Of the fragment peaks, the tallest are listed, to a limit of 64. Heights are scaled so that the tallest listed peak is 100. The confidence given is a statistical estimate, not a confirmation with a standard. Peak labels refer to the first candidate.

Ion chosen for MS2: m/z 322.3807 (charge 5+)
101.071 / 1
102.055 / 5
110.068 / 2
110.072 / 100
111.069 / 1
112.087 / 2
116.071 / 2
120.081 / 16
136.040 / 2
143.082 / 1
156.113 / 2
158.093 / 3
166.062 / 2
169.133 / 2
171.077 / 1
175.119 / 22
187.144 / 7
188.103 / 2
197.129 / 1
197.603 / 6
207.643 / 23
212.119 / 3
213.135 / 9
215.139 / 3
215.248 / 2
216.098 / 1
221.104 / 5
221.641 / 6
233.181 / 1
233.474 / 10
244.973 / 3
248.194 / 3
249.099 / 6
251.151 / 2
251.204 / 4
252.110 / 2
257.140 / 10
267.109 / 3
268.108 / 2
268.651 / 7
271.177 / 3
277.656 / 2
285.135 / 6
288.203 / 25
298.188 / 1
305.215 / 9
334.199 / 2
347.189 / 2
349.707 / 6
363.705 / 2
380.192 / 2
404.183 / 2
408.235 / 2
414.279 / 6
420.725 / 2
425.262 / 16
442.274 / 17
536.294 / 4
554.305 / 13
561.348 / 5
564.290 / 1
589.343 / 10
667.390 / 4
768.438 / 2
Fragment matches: 175.12 = y1; 288.20 = y2; 425.26 = y3; 213.14 = y3^2+; 554.31 = y4; 277.66 = y4^2+; 667.39 = y5; 334.20 = y5^2+; 768.44 = y6; 442.27 = b1; 221.64 = b1^2+; 589.34 = b2; 363.71 = b3^2+; 420.73 = b4^2+; 158.09 = y1-NH3; 271.18 = y2-NH3; 408.24 = y3-NH3; 536.29 = y4-H2O; 268.65 = y4-H2O^2+; 414.28 = a1; 561.35 = a2; 187.14 = internal TL-CO; 188.10 = internal NT-CO; 197.13 = internal TL-H2O; 215.14 = internal TL; 216.10 = internal NT; 249.10 = internal EH-H2O; 251.15 = internal HL; 252.11 = internal HN; 257.14 = internal FH-CO; 267.11 = internal EH; 285.14 = internal FH; 380.19 = internal LEH; 102.06 = E immonium; 110.07 = H immonium; 112.09 = R-NH3 immonium; 120.08 = F immonium; 305.22 = whole tag
What it could be:
1. (tmtpro)-HFHNTLEHLR (prob. 99%)
Modified residues: a TMTpro tag on the N-terminus
Calculated mass: 1606.8653 Da
Mass error: +1.1 ppm
Matched intensity: 79%
Bond coverage: 9 of 9
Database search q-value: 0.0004
Protein: Vacuolar protein sorting-associated protein 35 (VPS35, Q96QK1)
Position in protein: 769-778
Species: Homo sapiens
Measured neutral mass: 1606.867 Da
Order not shown by the fragments: none

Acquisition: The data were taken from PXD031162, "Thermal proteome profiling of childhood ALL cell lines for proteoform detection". Sample: Homo sapiens. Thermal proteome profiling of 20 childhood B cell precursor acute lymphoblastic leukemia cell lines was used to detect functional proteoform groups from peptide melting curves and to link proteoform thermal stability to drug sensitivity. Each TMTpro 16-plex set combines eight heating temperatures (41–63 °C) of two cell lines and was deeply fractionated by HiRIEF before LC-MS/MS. Experimental condition: material: cells; health: childhood B cell precursor acute lymphoblastic leukemia; extract: soluble protein after heat treatment; fraction: 55. The digest was prepared with trypsin. Precursors were fragmented using HCD; instrument: Q Exactive HF.